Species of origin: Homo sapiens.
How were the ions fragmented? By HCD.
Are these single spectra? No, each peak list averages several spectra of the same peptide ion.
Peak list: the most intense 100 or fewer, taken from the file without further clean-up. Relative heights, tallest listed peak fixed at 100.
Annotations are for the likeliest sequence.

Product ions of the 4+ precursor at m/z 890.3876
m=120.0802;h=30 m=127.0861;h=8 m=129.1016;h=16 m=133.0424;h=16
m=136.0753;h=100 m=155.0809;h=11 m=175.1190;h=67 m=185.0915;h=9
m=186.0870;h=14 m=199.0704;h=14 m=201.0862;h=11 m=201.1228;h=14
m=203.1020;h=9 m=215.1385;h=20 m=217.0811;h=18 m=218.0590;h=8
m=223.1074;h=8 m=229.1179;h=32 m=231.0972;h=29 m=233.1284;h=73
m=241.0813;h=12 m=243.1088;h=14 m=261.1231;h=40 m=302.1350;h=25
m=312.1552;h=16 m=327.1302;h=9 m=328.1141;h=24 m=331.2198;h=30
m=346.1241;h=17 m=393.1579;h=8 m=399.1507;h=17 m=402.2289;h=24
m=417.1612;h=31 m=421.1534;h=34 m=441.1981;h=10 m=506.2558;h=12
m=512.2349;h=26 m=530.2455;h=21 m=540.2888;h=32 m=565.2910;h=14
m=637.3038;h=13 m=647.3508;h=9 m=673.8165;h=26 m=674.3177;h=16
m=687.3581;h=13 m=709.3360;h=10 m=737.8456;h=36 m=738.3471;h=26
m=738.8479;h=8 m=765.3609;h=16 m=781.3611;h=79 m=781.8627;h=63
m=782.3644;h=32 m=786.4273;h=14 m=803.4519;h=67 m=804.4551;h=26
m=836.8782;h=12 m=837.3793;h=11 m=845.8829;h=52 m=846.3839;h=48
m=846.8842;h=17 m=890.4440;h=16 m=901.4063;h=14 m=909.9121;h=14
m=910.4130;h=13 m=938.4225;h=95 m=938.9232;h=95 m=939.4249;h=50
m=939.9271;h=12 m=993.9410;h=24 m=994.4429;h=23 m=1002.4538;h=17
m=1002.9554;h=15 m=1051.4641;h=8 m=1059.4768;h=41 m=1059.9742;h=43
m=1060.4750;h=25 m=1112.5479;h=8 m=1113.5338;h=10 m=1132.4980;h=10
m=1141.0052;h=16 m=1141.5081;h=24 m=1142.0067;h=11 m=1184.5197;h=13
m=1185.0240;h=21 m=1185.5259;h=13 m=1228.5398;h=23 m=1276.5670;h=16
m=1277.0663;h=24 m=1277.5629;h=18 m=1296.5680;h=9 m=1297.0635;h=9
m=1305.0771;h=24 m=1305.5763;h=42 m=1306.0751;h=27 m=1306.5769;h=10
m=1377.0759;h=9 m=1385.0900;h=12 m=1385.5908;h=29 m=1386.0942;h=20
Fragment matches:
120.0802	immonium F
127.0861	internal GP-CO
133.0424	immonium C(cam)
136.0753	immonium Y
155.0809	internal GP
175.1190	y1+
185.0915	internal PS
186.0870	internal QG
199.0704	internal DT-H2O
201.0862	internal EA
201.1228	a2+
203.1020	internal TE-CO
217.0811	internal DT
218.0590	internal C[Carbamidomethyl]G
229.1179	b2+
231.0972	internal TE
233.1284	internal PY-CO
243.1088	internal NQ
261.1231	internal PY
302.1350	internal TEA
312.1552	b3-H2O+
327.1302	internal GPGD
328.1141	internal DTE-H2O
331.2198	y2+
346.1241	internal DTE
402.2289	y6++
417.1612	internal DTEA
421.1534	internal PYC[Carbamidomethyl]
441.1981	b4-H2O+
512.2349	b5-H2O+
530.2455	b5+
540.2888	y4-NH3+
565.2910	y10++
673.8165	y12++
674.3177	y12++ isotope
687.3581	y5-NH3+
709.3360	y13++
737.8456	y14++
738.3471	y14++ isotope
738.8479	y14++ 2nd isotope
781.3611	y15++
781.8627	y15++ isotope
782.3644	y15++ 2nd isotope
786.4273	y6-NH3+
803.4519	y6+
804.4551	y6+ isotope
836.8782	y16-H2O++
837.3793	y16-H2O++ isotope
845.8829	y16++
846.3839	y16++ isotope
846.8842	y16++ 2nd isotope
901.4063	y17-NH3++
909.9121	y17++
910.4130	y17++ isotope
938.4225	y18++
938.9232	y18++ isotope
939.4249	y18++ 2nd isotope
939.9271	y18++ 3rd isotope
993.9410	y19-NH3++
994.4429	y19-NH3++ isotope
1002.4538	y19++
1002.9554	y19++ isotope
1059.4768	y20++
1059.9742	y20++ isotope
1060.4750	y20++ 2nd isotope
1112.5479	y10-NH3+
1113.5338	y10-NH3+ isotope
1132.4980	y21-NH3++
1141.0052	y21++
1141.5081	y21++ isotope
1142.0067	y21++ 2nd isotope
1184.5197	y22++
1185.0240	y22++ isotope
1185.5259	y22++ 2nd isotope
1276.5670	y24++
1277.0663	y24++ isotope
1277.5629	y24++ 2nd isotope
1296.5680	y25-NH3++
1297.0635	y25-NH3++ isotope
1305.0771	y25++
1305.5763	y25++ isotope
1306.0751	y25++ 2nd isotope
1306.5769	y25++ 3rd isotope
1385.0900	y26++
1385.5908	y26++ isotope
1386.0942	y26++ 2nd isotope
Best candidate: LDTEAPYC[Carbamidomethyl]GPSSYNQGQESGAGC[Carbamidomethyl]GPGDVFPERR - very strong
Calculated mass: 3557.5212 Da
Bonds covered: 20 of 32
Organism: Homo sapiens
Residues the ladder does not order: L1-D2, T3-A5, P6-Y7, P10-S11, G22-C23, G24-D27, V28-E31